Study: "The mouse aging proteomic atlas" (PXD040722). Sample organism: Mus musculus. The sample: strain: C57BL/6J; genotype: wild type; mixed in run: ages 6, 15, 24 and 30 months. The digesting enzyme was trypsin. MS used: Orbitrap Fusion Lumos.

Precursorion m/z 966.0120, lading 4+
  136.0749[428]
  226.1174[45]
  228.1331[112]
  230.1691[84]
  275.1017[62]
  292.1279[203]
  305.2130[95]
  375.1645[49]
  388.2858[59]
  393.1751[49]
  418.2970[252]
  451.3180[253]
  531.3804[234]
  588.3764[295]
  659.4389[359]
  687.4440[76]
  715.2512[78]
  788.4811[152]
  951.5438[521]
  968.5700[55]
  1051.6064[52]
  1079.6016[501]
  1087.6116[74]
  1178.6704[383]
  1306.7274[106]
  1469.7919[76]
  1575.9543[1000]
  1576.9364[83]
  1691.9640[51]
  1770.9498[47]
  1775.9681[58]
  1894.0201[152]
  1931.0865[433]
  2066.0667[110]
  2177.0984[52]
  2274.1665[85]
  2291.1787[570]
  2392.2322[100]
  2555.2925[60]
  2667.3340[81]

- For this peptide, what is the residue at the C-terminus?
  K, that is, lysine.

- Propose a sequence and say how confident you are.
  (tmtpro)-ILQEYQVQYTPQGDSDDGK(tmtpro)GNQTVHK(tmtpro)
Confidence: 99%
Also possible: none in contention

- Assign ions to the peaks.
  [(136.0749, "imm. Y"), (226.1174, "int(PQ)"), (228.1331, "int(QV)"), (292.1279, "int(YQ)"), (305.2130, "cleaved tag"), (375.1645, "int(QYT-H2O)"), (393.1751, "int(QYT)"), (418.2970, "b1"), (451.3180, "y1"), (531.3804, "b2"), (588.3764, "y2"), (659.4389, "b3"), (687.4440, "y3"), (788.4811, "b4"), (951.5438, "b5"), (1051.6064, "a6"), (1079.6016, "b6"), (1087.6116, "y7"), (1178.6704, "b7"), (1306.7274, "b8"), (1469.7919, "b9"), (1576.9364, "y9"), (1691.9640, "y10"), (1894.0201, "y12"), (2066.0667, "y14"), (2177.0984, "y15-NH3"), (2274.1665, "y16-NH3"), (2291.1787, "y16"), (2392.2322, "y17"), (2555.2925, "y18")]

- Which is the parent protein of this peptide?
  Glutaminase kidney isoform, mitochondrial (Gls, D3Z7P3), residues 643 to 668.

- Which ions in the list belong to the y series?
  y1, y2, y3, y7, y9, y10, y12, y14, y16, y17 and y18.